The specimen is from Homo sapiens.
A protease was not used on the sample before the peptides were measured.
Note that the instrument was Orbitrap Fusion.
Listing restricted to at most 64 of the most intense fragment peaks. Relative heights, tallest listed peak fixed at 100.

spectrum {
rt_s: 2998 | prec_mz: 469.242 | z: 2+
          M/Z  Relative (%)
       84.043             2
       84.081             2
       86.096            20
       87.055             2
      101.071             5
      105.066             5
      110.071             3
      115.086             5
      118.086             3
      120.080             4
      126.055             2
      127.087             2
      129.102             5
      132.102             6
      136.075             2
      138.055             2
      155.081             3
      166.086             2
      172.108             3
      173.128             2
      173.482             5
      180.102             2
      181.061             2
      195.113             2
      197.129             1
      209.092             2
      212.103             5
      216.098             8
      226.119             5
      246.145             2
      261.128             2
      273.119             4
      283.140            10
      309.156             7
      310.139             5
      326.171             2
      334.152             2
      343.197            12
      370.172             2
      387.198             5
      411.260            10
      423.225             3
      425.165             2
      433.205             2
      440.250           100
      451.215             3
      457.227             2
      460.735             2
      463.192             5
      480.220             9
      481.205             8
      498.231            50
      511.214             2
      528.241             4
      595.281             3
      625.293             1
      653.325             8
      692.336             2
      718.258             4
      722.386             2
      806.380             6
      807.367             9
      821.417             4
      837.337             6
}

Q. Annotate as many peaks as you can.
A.
imm Q-NH3: 84.043
imm L/I: 86.096
imm N: 87.055
imm Q: 101.071
internal-GP-CO: 127.087
y1: 132.102
internal-GP: 155.081
internal-PP: 195.113
internal-PN: 212.103
b2: 216.098
internal-PQ: 226.119
y2: 246.145
b3: 273.119
internal-QGP: 283.140
internal-PPN: 309.156
y3-NH3: 326.171
y3: 343.197
b4: 370.172
y4-NH3: 423.225
y4: 440.250
b5-H2O: 480.220
b5-NH3: 481.205
b5: 498.231
b6: 595.281
b7: 692.336
y7: 722.386
b8: 806.380

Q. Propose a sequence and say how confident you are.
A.
1) SQGPQPPNL - almost certain
Likely interfering peptide: GVNEQPPVV, charge 2, m/z 469.75; its peaks: y1 118.086, y4 411.260, b5 528.241, b6 625.293, b8 821.417